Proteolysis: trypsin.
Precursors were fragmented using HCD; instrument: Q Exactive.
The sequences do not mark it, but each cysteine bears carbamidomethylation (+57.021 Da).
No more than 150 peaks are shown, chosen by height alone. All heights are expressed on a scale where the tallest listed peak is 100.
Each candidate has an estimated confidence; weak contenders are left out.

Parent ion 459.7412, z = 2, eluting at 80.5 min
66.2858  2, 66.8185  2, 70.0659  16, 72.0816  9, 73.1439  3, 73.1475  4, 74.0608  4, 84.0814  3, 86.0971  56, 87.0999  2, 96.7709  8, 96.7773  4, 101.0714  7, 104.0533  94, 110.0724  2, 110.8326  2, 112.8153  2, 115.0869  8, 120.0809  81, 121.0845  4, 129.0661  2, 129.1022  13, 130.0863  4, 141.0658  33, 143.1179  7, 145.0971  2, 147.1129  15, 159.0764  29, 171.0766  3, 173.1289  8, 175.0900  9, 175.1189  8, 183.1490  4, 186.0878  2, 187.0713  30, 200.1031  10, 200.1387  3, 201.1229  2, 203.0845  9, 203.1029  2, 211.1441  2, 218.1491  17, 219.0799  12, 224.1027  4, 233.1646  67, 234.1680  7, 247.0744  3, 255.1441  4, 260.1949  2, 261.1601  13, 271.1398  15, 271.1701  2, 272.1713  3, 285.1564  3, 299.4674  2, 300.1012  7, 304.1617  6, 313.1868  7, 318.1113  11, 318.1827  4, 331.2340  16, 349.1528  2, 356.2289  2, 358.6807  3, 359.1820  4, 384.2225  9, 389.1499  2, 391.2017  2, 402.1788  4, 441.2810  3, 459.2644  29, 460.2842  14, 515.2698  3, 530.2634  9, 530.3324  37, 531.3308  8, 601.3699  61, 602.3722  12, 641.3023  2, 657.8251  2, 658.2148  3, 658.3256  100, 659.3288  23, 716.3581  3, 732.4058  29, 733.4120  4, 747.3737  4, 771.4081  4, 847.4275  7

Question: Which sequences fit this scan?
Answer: ADMAAQIAK
Posterior probability: 99%
Lower-ranked matches: nothing close

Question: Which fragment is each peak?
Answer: 104.0533 imm. M, 601.3699 y6+, 86.0971 imm. L/I, 530.3324 y5+, 187.0713 b2+, 732.4058 y7+, 159.0764 a2+, 218.1491 y2+, 331.2340 y3+, 271.1398 int. AAQ, 147.1129 y1+, 129.1022 y1-H2O+, 219.0799 int. DM-CO, 602.3722 y6+ isotope, 318.1113 b3+, 200.1031 int. AQ, 384.2225 int. AAQI, 203.0845 int. MA, 175.0900 int. MA-CO, 531.3308 y5+ isotope, 101.0714 imm. Q, 847.4275 y8+, 300.1012 b3-H2O+, 313.1868 int. AQI, 733.4120 y7+ isotope, 402.1788 int. MAAQ, 130.0863 y1-NH3+, 84.0814 imm. K-NH3, 200.1387 y2-H2O+, 247.0744 int. DM, 441.2810 y4-H2O+, 201.1229 y2-NH3+, 389.1499 b4+, 87.0999 imm. L/I isotope

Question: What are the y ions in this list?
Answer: y1, y2, y3, y5, y6, y7 and y8.